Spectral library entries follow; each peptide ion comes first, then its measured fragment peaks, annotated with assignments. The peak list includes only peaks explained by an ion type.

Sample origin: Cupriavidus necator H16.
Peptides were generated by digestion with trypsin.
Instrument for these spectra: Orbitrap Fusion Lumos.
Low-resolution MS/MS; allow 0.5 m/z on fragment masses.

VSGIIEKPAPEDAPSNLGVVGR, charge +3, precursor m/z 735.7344
(159.0 : 29) [a2]
(169.0 : 18) [b2-H2O]
(187.1 : 18) [b2]
(226.1 : 36) [b3-H2O]
(244.1 : 33) [b3]
(329.2 : 30) [a4]
(449.7 : 20) [y9++]
(487.2 : 69) [y5]
(599.2 : 13) [b6]
(600.1 : 26) [y6]
(709.2 : 19) [b7-H2O]
(739.7 : 16) [y15++]
(801.3 : 18) [y8]
(803.5 : 13) [b16++]
(898.4 : 100) [y9]
(899.4 : 56) [y9 isotope]
(924.9 : 53) [y18++]
(951.5 : 18) [y10-H2O]
(981.4 : 12) [y19++]
(1010.4 : 23) [y20++]
(1053.4 : 17) [y21++]
(1084.5 : 17) [y11]
(1121.6 : 15) [b11]
(1307.5 : 46) [b13]
(1308.5 : 15) [b13 isotope]
(1310.6 : 23) [y13]
(1478.6 : 44) [y15]
(1479.6 : 23) [y15 isotope]
Confidence: high